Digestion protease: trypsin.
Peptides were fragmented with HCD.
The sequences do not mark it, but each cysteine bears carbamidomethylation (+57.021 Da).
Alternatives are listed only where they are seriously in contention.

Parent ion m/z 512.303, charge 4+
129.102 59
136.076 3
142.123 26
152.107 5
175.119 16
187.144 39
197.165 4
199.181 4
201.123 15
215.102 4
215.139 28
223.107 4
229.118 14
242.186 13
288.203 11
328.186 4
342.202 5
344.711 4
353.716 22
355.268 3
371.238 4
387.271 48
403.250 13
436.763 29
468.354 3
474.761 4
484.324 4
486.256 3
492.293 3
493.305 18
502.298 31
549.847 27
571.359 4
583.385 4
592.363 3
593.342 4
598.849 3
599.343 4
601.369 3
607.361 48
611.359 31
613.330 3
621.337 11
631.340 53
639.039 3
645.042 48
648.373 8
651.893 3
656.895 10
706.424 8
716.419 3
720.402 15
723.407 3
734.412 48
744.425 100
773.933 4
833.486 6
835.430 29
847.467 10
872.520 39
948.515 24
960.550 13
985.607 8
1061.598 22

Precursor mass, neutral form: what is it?
Multiplying (m/z − 1.00728) by 4 gives a neutral mass of 2045.183 Da.

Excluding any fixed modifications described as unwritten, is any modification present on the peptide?
None.

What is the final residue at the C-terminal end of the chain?
Arginine, written R.

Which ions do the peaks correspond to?
175.119 is y1 +R, 288.203 is y2 +L, 387.271 is y3 +V, 502.298 is y4 +D, 631.340 is y5 +E, 744.425 is y6 +L, 872.520 is y7 +K, 436.763 is y7++, 985.607 is y8 +L, 493.305 is y8++, 549.847 is y9++ +L, 607.361 is y10++ +D, 656.895 is y11++ +V, 611.359 is y15+++, 645.042 is y16+++ +T, 215.139 is b2 +IT, 484.324 is b4 +LR, 571.359 is b5 +S, 734.412 is b6 +Y, 833.486 is b7 +V, 948.515 is b8 +D, 474.761 is b8++, 1061.598 is b9 +L, 651.893 is b11++ +LK, 613.330 is y5-H2O, 598.849 is y10-NH3++, 187.144 is a2, 706.424 is a6, 201.123 is DL-CO internal, 215.102 is VD internal, 229.118 is DL internal, 242.186 is LK internal, 328.186 is VDL internal, 342.202 is DLL internal, 355.268 is LLK internal, 371.238 is TLR internal, 468.354 is LLKL internal, 486.256 is KLED internal, 136.076 is imm Y

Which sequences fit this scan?
ITLRSYVDLLKLEDVLR (confidence 0.99)

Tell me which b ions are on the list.
b2, b4, b5, b6, b7, b8, b9 and b11.

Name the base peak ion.
At m/z 744.425: y6, corresponding to the last 6 residues (LEDVLR), charge 1+.